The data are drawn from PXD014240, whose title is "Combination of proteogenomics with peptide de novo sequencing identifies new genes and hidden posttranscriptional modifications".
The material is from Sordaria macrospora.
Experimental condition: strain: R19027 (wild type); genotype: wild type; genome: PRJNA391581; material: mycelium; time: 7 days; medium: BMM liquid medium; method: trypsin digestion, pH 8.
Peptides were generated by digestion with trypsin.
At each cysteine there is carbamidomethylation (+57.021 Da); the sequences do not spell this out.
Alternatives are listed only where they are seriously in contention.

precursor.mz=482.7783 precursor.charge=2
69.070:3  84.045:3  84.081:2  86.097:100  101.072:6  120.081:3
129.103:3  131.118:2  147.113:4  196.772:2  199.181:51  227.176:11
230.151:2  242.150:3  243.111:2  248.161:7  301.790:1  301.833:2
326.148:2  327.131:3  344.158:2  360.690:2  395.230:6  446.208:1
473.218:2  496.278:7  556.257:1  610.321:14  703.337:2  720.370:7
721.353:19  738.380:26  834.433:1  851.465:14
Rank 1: ILQNTFTK
Certainty: 0.99
Precursor mass error: +3.2 ppm
Cleavages seen: 7 of 7
Observed mass: 963.542 Da
Order not fixed by the main ion series: none
Interpreted peaks:
69.070:3(?)  84.045:3(imm. Q-NH3)  84.081:2(imm. K-NH3)  86.097:100(imm. L/I)  101.072:6(imm. Q)  120.081:3(imm. F)
129.103:3(y1-H2O)  131.118:2(?)  147.113:4(y1)  196.772:2(?)  199.181:51(a2)  227.176:11(b2)
230.151:2(y2-H2O)  242.150:3(int(LQ))  243.111:2(int(QN))  248.161:7(y2)  301.790:1(?)  301.833:2(?)
326.148:2(int(QNT-H2O))  327.131:3(?)  344.158:2(int(QNT))  360.690:2(y6-H2O^2)  395.230:6(y3)  446.208:1(?)
473.218:2(?)  496.278:7(y4)  556.257:1(?)  610.321:14(y5)  703.337:2(?)  720.370:7(y6-H2O)
721.353:19(y6-NH3)  738.380:26(y6)  834.433:1(y7-NH3)  851.465:14(y7)